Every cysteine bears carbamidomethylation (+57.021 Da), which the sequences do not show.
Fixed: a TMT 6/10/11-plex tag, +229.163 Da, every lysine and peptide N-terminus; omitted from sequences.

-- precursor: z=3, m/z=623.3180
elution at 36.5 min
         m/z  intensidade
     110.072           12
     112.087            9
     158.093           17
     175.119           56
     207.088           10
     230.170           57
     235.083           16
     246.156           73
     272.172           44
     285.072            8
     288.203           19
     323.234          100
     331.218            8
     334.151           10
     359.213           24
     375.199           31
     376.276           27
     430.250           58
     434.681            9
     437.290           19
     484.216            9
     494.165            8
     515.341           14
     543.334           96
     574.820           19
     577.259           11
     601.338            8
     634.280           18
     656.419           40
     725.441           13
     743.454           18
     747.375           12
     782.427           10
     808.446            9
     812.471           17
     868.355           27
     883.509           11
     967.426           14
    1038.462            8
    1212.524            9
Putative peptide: EALLSSAVD[Dehydrated]HGSDEAR
Probability correct: 90%
Calculated mass: 1866.9275 Da; Error: +2.5 ppm; Matched intensity: 72%; From protein: T-complex protein 1 subunit beta (Cct2, P80314); Location: 139-154; Protein's organism: Mus musculus; Precursor neutral mass: 1866.932 Da; Residues the ladder does not order: D9-H10, S12-D13
Fragment matches:
m/z 175.119: y_1
m/z 246.156: y_2
m/z 375.199: y_3
m/z 577.259: y_5
m/z 634.280: y_6
m/z 868.355: y_8
m/z 434.681: y_8(2+)
m/z 967.426: y_9
m/z 484.216: y_9(2+)
m/z 1038.462: y_10
m/z 1212.524: y_12
m/z 359.213: b_1
m/z 430.250: b_2
m/z 543.334: b_3
m/z 656.419: b_4
m/z 743.454: b_5
m/z 747.375: b_13(2+)
m/z 158.093: y_1-NH3
m/z 725.441: b_5-H2O
m/z 812.471: b_6-H2O
m/z 883.509: b_7-H2O
m/z 331.218: a_1
m/z 515.341: a_3
m/z 207.088: int D[Dehydrated]H-CO
m/z 235.083: int D[Dehydrated]H
m/z 334.151: int VD[Dehydrated]H
m/z 110.072: imm H
m/z 112.087: imm R-NH3
m/z 230.170: tag ion

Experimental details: Organism: Mus musculus. Sample conditions: strain: C57BL/6 background; material: tibialis anterior muscle; health: mixed: healthy and Duchenne muscular dystrophy models; time: 16 weeks of age; multiplexed genotypes: wild type, mdx, mdx52 (3 mice each); fraction: IEF fraction 29. Cleavage enzyme: trypsin. Instrument and fragmentation method: Q Exactive, HCD.